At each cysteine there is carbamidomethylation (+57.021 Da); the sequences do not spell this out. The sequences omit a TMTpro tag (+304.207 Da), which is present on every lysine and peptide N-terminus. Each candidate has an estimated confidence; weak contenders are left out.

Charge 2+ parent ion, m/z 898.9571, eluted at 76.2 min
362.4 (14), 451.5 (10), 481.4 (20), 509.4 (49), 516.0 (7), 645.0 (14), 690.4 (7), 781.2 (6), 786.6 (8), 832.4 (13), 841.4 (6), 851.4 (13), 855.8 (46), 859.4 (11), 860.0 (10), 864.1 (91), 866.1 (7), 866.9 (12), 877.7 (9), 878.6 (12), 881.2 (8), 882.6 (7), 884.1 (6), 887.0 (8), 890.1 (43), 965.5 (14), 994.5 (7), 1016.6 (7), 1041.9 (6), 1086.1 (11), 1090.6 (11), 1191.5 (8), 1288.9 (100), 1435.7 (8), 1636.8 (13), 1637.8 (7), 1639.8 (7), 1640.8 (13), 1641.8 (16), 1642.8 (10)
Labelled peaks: 781.2 = y(6) | 965.5 = y(8) | 1191.5 = y(10) | 1288.9 = y(11) | 645.0 = y(11)^2 | 1435.7 = y(12) | 362.4 = b(1) | 509.4 = b(2) | 832.4 = b(5) | 1016.6 = b(7) | 481.4 = a(2) | 890.1 = precursor-18^2
Suggested sequence: GFPPEAINNFCAR
Match confidence: 90%
Calculated mass: 1795.9000 Da; Backbone bonds with an ion: 5 of 12; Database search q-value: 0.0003; Source protein: Glutamine--tRNA ligase (QARS1, P47897); Taxon: Homo sapiens

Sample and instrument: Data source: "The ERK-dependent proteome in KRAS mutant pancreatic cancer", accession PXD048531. Biological source: Homo sapiens. The study maps ERK-dependent protein and phosphosite changes in KRAS mutant pancreatic cancer cell lines treated with the selective ERK1/2 inhibitor SCH772984 or DMSO for 1 and 24 h. Each cell line forms one TMTpro 16-plex set (quadruplicates per condition and time), fractionated by high-pH reversed phase and analysed for global proteome and Fe-NTA/TiO2-enriched phosphoproteome. Proteolysis was carried out with trypsin. Instrument: Orbitrap Fusion Lumos; fragmentation: CID. Fragment masses are of low resolution, good to about 0.5 m/z.